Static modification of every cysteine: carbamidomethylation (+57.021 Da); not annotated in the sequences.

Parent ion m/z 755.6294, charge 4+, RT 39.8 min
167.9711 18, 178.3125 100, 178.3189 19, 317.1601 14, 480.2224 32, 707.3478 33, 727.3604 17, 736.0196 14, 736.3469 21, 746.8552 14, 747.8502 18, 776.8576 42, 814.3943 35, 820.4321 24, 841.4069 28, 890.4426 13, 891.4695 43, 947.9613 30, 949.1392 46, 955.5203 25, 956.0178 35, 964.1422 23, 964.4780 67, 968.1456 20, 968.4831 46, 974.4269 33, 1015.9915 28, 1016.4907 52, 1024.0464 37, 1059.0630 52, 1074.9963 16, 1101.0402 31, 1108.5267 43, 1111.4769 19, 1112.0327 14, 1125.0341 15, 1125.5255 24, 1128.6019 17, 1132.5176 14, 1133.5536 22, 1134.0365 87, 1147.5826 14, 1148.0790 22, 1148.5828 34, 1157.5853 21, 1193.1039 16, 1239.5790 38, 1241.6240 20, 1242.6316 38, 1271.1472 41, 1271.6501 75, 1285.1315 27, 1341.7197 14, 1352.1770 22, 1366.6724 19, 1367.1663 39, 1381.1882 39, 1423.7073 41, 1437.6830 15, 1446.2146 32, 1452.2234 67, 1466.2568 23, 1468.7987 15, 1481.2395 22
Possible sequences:
* TGIYSSTSCHKTPDKVNHAVLAVGYGEK, secure
Molecular formula: C131H207N37O43S; Mass error: +0.5 ppm; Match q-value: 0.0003; Protein: Pro-cathepsin H (CTSH, P09668); Residues: 264-291; Precursor neutral mass: 3018.488 Da; Order taken from the database: S5-T7, T12-P13, K15-V16, N17-H18, A19-V20
Marked peaks: z3 = 317.16, z4 = 480.22, z7 = 707.35, c7 = 727.36, c14(2+) = 776.86, c8 = 814.39, z8 = 820.43, c16(2+) = 890.44, z17(2+) = 891.47, z26(3+) = 949.14, z18(2+) = 955.52, z18(2+) isotope = 956.02, c27(3+) = 964.14, c27(3+) isotope = 964.48, z27(3+) = 968.15, z27(3+) isotope = 968.48, c9 = 974.43, c18(2+) = 1015.99, c18(2+) isotope = 1016.49, z19(2+) = 1024.05, c20(2+) = 1101.04, c10 = 1111.48, z11+1 = 1128.60, z21(2+) = 1147.58, z21(2+) isotope = 1148.08, z21(2+) 2nd isotope = 1148.58, c21(2+) = 1157.59, c22(2+) = 1193.10, c11 = 1239.58, c23(2+) = 1242.63, c24(2+) = 1271.15, c24(2+) isotope = 1271.65, z24(2+) = 1285.13, z13+1 = 1341.72, z25(2+) = 1366.67, z25(2+) isotope = 1367.17, c26(2+) = 1381.19, c13 = 1437.68, z14 = 1468.80

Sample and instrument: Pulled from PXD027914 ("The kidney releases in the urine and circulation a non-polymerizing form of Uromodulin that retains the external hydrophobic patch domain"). The material is from Homo sapiens. Sample conditions: method: Orbitrap Fusion Lumos, trypsin digest, EThcD. Protease: trypsin. Ion dissociation was performed by EThcD.